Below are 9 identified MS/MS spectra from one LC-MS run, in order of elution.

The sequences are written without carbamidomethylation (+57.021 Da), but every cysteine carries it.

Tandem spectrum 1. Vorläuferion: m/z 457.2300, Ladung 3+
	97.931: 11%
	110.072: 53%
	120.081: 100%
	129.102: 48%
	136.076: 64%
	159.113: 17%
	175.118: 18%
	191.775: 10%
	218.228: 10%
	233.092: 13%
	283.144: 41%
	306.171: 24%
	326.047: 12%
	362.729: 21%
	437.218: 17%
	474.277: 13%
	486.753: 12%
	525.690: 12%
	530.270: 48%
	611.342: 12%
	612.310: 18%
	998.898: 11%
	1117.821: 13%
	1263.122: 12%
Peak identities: 175.118 = y1 +R; 474.277 = y4 +GNK; 611.342 = y5 +H; 306.171 = y5^2; 437.218 = y7^2 +FD; 486.753 = y8^2 +V; 530.270 = y9^2 +S; 283.144 = a2; 110.072 = imm(H); 120.081 = imm(F); 136.076 = imm(Y)
Possible peptides:
* FYSVFDHGNKR (high)
Chemical formula: C63H88N18O17 | Bond coverage: 6 of 10

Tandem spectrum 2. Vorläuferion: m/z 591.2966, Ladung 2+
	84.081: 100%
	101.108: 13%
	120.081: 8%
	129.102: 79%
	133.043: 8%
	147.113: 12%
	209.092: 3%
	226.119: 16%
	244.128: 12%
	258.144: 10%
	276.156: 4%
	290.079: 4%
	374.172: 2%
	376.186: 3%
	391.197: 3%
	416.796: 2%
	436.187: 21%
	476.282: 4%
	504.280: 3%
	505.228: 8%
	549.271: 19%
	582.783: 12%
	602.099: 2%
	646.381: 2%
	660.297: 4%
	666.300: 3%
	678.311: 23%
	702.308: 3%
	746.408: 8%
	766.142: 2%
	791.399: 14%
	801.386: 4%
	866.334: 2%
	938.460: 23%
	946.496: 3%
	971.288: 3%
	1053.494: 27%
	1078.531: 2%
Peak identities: 147.113 = y1 +K; 276.156 = y2 +E; 436.187 = y3 +C; 549.271 = y4 +I; 678.311 = y5 +E; 791.399 = y6 +I; 938.460 = y7 +F; 1053.494 = y8 +D; 244.128 = b2 +KD; 391.197 = b3 +F; 504.280 = b4 +I; 746.408 = b6 +EI; 129.102 = y1-18; 258.144 = y2-18; 660.297 = y5-18; 226.119 = b2-18; 374.172 = b3-17; 101.108 = a1; 582.783 = p-17^2; 290.079 = int. CE; 376.186 = int. DFI; 505.228 = int. DFIE; 84.081 = imm(K-17); 120.081 = imm(F); 133.043 = imm(C(cam))
Possible peptides:
* KDFIEICEK (very high)
Chemical formula: C52H84N12O17S | Bond coverage: 8 of 8

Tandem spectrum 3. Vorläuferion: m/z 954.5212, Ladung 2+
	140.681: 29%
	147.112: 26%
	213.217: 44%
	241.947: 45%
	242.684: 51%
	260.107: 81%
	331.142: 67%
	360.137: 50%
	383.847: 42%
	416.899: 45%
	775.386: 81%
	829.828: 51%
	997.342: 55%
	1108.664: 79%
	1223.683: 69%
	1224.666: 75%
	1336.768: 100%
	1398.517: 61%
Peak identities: 147.112 = y1 +K; 1108.664 = y10; 1223.683 = y11 +D; 1336.768 = y12 +I; 260.107 = b2 +VC; 331.142 = b3 +A; 775.386 = b14^2; 360.137 = int. CAQ
Possible peptides:
* VCAQLIDGAKNEHLIVK (high)
Chemical formula: C83H142N24O25S | Bond coverage: 7 of 16

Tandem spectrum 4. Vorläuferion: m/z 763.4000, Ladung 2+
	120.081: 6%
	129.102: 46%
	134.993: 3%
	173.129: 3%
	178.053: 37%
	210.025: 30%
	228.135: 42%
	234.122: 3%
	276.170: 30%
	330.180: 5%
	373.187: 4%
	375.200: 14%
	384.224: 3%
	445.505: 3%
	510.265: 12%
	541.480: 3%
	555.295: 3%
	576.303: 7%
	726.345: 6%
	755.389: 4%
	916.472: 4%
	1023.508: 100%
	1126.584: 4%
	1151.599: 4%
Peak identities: 510.265 = y4; 726.345 = y6 +TD; 1023.508 = y9 +PSL; 1151.599 = y10 +K; 576.303 = y10^2; 228.135 = b2 +LN; 375.200 = b3 +F; 276.170 = int. FK; 120.081 = imm(F)
Possible peptides:
* LNFKPSLTDATYR (high)
Chemical formula: C69H108N18O21 | Bond coverage: 5 of 12

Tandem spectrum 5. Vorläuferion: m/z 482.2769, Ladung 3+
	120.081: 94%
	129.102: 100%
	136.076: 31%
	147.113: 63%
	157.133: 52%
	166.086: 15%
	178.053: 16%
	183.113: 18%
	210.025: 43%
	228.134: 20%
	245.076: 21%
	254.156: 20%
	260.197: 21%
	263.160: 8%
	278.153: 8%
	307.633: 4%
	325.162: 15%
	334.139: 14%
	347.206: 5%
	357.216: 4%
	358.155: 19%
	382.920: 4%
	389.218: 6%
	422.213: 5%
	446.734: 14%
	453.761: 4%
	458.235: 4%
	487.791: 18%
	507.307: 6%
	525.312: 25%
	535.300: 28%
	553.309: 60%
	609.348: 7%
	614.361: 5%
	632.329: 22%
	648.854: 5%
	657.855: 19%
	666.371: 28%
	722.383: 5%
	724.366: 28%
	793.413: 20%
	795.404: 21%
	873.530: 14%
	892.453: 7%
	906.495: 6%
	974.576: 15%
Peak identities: 147.113 = y1 +K; 260.197 = y2 +L; 873.530 = y8; 974.576 = y9 +T; 487.791 = y9^2; 609.348 = y11^2 +GW; 666.371 = y12^2 +N; 228.134 = b2 +LN; 129.102 = y1-18; 657.855 = y12-17^2
Possible peptides:
* LNGWTSAKDVILK (very high)
Chemical formula: C66H109N17O19 | Bond coverage: 6 of 12
Likely interfering peptide: EGRPIPAGFEIMK (3+, m/z 482.26): 278.153 = y2; 553.309 = b5; 724.366 = y6; 795.404 = y7; 892.453 = y8

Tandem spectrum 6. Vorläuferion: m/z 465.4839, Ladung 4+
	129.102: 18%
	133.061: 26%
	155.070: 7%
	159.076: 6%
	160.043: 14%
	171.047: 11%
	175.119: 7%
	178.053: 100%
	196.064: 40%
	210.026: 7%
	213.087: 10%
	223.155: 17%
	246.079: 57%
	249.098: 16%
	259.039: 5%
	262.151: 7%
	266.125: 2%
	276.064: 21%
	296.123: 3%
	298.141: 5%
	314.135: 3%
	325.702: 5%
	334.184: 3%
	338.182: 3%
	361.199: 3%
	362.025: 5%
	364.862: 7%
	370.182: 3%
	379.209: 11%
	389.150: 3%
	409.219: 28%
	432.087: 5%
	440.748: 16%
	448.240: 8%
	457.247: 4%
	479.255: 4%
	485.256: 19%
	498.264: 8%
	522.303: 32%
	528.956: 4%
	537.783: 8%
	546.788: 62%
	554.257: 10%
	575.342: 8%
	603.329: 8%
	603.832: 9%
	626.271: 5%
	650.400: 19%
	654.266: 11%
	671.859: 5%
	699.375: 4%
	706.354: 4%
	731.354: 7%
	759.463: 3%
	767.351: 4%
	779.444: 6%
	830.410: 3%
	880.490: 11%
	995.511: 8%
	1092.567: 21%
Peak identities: 175.119 = y1 +R; 262.151 = y2 +S; 409.219 = y3 +F; 522.303 = y4 +L; 650.400 = y5 +K; 325.702 = y5^2; 779.444 = y6 +E; 880.490 = y7 +T; 440.748 = y7^2; 995.511 = y8 +D; 498.264 = y8^2; 1092.567 = y9 +P; 546.788 = y9^2; 364.862 = y9^3; 603.329 = y10^2 +I; 671.859 = y11^2 +H; 448.240 = y11^3; 276.064 = b2 +DC; 389.150 = b3 +I; 654.266 = b5 +QH; 767.351 = b6 +I; 537.783 = y9-18^2; 626.271 = a5; 296.123 = int. PDT-18; 314.135 = int. PDT; 379.209 = int. IQH; 603.832 = y10^2+i
Possible peptides:
* DCIQHIPDTEKLFSR (very high)
Chemical formula: C80H127N23O26S | Bond coverage: 13 of 14

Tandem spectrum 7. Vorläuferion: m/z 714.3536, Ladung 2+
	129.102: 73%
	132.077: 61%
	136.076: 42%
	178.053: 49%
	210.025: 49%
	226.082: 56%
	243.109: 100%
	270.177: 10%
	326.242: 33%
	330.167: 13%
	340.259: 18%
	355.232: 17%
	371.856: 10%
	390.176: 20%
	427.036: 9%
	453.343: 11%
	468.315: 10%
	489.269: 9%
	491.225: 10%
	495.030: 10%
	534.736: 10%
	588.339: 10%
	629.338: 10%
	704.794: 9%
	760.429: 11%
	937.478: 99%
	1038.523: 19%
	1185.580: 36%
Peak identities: 937.478 = y8; 1038.523 = y9 +T; 1185.580 = y10 +F; 243.109 = b2 +NQ; 390.176 = b3 +F; 491.225 = b4 +T; 129.102 = y1-18; 226.082 = b2-17; 136.076 = imm(Y)
Possible peptides:
* NQFTPCYSVLAK (high)
Chemical formula: C64H98N16O19S | Bond coverage: 3 of 11

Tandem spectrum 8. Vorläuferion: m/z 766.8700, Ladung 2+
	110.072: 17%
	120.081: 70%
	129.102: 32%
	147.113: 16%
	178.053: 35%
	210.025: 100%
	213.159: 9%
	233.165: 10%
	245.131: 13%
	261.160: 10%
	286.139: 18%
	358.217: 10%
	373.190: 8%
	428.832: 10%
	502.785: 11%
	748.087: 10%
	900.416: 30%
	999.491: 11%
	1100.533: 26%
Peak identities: 147.113 = y1 +K; 900.416 = y7; 999.491 = y8 +V; 1100.533 = y9 +T; 286.139 = b3 +GDL; 129.102 = y1-18; 233.165 = int. LF-28; 261.160 = int. LF; 110.072 = imm(H); 120.081 = imm(F)
Possible peptides:
* GDLFTVSWDDHLK (high)
Chemical formula: C70H101N17O22 | Bond coverage: 5 of 12

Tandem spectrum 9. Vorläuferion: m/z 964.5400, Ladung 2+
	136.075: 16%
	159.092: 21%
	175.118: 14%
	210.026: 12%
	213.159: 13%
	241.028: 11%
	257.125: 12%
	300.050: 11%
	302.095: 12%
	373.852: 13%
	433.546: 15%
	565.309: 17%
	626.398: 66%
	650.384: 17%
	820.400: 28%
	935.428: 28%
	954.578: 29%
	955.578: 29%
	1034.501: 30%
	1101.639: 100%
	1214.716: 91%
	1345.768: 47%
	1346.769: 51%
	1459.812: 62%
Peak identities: 175.118 = y1 +R; 626.398 = y5; 954.578 = y8 +TNL; 1101.639 = y9 +F; 1214.716 = y10 +L; 1345.768 = y11 +M; 1459.812 = y12 +N; 565.309 = b6-18; 257.125 = int. AAN; 955.578 = y8+i; 1346.769 = y11+i
Possible peptides:
* VAANLNMLFTNLPLLQR (high)
Chemical formula: C87H146N24O23S | Bond coverage: 7 of 16

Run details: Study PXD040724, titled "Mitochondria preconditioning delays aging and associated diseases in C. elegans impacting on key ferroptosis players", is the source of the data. This one is from Caenorhabditis elegans. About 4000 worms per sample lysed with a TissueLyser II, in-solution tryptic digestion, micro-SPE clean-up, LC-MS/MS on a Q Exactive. Conditions of this sample: material: whole worms; extract: tryptic digest of worm lysate. The protein sample was treated with trypsin for digestion. Acquired on Q Exactive.